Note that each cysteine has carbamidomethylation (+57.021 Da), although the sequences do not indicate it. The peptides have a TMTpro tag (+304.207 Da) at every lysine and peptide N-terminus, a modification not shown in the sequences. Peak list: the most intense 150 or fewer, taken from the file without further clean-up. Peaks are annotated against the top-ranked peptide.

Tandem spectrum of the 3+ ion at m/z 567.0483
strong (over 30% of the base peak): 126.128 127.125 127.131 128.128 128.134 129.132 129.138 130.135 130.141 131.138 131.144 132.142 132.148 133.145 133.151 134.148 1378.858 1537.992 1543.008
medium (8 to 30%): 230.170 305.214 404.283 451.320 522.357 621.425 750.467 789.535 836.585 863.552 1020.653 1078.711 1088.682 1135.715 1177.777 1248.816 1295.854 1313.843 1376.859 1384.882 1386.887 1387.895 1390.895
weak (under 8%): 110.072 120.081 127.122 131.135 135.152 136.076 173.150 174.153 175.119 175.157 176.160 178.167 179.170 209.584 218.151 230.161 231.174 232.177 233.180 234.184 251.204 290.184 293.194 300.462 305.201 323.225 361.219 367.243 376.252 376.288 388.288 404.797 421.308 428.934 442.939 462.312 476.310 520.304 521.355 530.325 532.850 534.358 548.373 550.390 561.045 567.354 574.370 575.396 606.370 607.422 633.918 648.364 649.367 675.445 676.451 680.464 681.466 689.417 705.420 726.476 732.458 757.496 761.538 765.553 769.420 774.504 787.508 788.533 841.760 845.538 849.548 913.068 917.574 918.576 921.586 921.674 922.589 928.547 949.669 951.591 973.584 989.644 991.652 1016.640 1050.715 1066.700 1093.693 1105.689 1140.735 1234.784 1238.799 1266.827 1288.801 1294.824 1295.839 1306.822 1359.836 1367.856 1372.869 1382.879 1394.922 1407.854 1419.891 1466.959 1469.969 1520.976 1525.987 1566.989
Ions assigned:
ion	m/z
reporter ion	126.128
reporter ion	127.122
reporter ion	127.125
reporter ion	127.131
reporter ion	128.128
reporter ion	128.134
reporter ion	129.132
reporter ion	129.138
reporter ion	130.135
reporter ion	130.141
reporter ion	131.135
reporter ion	131.138
reporter ion	131.144
reporter ion	132.142
reporter ion	132.148
reporter ion	133.145
reporter ion	133.151
reporter ion	134.148
reporter ion	135.152
intact tag	305.214
a1	376.288
b1	404.283
y1	451.320
y2	522.357
p-H2O+++	561.045
y3	621.425
y4-H2O	732.458
y4	750.467
int KLEV	774.504
b2	836.585
y5-H2O	845.538
y5	863.552
a3	921.674
b3	949.669
a4	1050.715
b4	1078.711
b5	1177.777
b6	1248.816
y6	1295.854
Potential peptides:
1) VKLEVAK 99%
Modified residues: only the fixed ones; Formula: C60[13C]21H142N12[15N]6O19; Calculated mass: 1698.1225 Da; Precursor mass error: +0.3 ppm; Intensity explained: 70%; Bonds covered: 6 of 6; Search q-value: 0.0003; From protein: Mitochondrial proton/calcium exchanger protein-like (LOC103055850, A0A9F5MYE3); Location: 241-247; Species: Python bivittatus; Measured neutral mass: 1698.123 Da

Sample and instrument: This one is from Python bivittatus. Conditions of this sample: material: heart ventricle tissue; mixed: pooled feeding timepoints (TMT multiplex). Enzyme: trypsin. Mass spectrometer: Q Exactive HF-X. Note that fragments of known charge are reported as if singly charged.